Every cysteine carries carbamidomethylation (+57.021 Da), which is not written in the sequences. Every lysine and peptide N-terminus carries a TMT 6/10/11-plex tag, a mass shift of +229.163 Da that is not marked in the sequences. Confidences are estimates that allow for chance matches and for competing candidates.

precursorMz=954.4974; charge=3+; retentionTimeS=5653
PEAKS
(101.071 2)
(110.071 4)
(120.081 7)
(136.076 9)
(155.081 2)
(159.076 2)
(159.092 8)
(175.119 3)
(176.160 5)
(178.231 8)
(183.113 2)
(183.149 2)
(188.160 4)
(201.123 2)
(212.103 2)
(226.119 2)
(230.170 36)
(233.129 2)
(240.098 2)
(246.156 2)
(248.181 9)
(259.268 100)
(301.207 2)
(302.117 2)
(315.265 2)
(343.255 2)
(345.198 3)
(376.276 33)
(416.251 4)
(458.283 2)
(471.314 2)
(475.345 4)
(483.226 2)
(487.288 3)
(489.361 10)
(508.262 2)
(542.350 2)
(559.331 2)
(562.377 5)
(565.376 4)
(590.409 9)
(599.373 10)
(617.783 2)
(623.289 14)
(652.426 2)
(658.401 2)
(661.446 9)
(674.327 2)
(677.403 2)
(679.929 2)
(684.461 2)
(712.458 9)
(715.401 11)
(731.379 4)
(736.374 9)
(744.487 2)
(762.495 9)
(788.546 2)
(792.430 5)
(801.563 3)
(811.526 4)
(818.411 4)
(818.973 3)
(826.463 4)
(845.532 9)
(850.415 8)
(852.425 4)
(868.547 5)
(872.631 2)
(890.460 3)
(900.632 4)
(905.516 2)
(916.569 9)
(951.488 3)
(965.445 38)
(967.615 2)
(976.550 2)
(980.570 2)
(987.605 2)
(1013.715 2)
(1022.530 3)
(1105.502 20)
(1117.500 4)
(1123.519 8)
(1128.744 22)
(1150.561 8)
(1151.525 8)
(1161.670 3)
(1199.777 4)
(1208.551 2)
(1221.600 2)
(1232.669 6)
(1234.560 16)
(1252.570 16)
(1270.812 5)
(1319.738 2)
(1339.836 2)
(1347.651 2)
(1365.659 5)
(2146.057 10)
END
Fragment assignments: 376.276 y1 +K, 489.361 y2 +L, 590.409 y3 +T, 661.446 y4 +A, 762.495 y5 +T, 980.570 y7 +AM[+15.9949], 345.198 b1 +D, 508.262 b2 +Y, 623.289 b3 +D, 736.374 b4 +L, 850.415 b5 +N, 965.445 b6 +D, 1151.525 b7 +W, 1252.570 b8 +T, 1365.659 b9 +L, 744.487 y5-18, 845.532 y6-64, 916.569 y7-64, 987.605 y8-64, 1161.670 y10-64, 1319.738 y12-64, 1234.560 b8-18, 1347.651 b9-18, 136.076 immonium Y, 159.092 immonium W, 230.170 whole tag
Rank 1: DYDLNDWTLISASSAAM[+15.9949]TATLK
Probability correct: 99%
Elemental formula: C120[13C]8H203N27[15N]2O42S
Calculated monoisotopic mass: 2860.4570 Da
Intensity explained: 41%
Bonds covered: 15 of 21
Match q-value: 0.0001
Order not fixed by the main ion series: I10-A15, A16-M17
Probable co-eluting peptide: KLTVLDAASYDFTAIDDSVK [z=3] - 475.345 y2, 562.377 y3, 677.403 y4, 792.430 y5, 801.563 b3, 900.632 b4, 905.516 y6, 976.550 y7, 1013.715 b5, 1128.744 b6, 1199.777 b7, 1270.812 b8

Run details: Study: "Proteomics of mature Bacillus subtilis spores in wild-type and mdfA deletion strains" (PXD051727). The material is from Bacillus subtilis PY79. Sample details: strain: PY79; material: mature spores; extract: high pH reversed-phase peptide fraction; fraction: 5. The protease here was trypsin. The instrument was Orbitrap Fusion.